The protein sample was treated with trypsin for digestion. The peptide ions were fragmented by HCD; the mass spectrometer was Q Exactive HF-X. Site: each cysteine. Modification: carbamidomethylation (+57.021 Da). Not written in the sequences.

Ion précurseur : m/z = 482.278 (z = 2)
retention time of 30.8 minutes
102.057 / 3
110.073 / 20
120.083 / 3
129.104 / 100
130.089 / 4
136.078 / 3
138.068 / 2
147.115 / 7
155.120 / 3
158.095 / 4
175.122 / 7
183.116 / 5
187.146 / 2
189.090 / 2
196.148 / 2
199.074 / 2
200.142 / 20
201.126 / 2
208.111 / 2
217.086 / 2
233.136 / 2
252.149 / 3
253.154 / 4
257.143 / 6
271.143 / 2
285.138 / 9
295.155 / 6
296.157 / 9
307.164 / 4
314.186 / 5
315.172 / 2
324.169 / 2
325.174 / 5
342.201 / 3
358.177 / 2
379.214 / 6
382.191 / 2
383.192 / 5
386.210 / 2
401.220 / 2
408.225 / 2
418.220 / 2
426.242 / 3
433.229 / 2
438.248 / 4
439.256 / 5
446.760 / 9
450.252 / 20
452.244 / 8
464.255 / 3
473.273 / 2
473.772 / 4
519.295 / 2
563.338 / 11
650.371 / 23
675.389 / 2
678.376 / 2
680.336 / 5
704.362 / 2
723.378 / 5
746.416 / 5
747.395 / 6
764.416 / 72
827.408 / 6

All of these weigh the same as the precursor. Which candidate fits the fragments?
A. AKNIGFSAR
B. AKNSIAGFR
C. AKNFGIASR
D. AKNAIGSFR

B, that is, AKNSIAGFR.

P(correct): 99%
What each peak is: 120.083 is Imm-F, 158.095 is y1-NH3, 175.122 is y1, 183.116 is b2-NH3, 200.142 is b2, 201.126 is int SI, 314.186 is b3, 315.172 is int NSI, 379.214 is y3, 386.210 is int NSIA, 401.220 is b4, 433.229 is y4-NH3, 438.248 is y8-NH3 2+, 446.760 is y8 2+, 450.252 is y4, 473.273 is parent-H2O 2+, 563.338 is y5, 650.371 is y6, 747.395 is y7-NH3, 764.416 is y7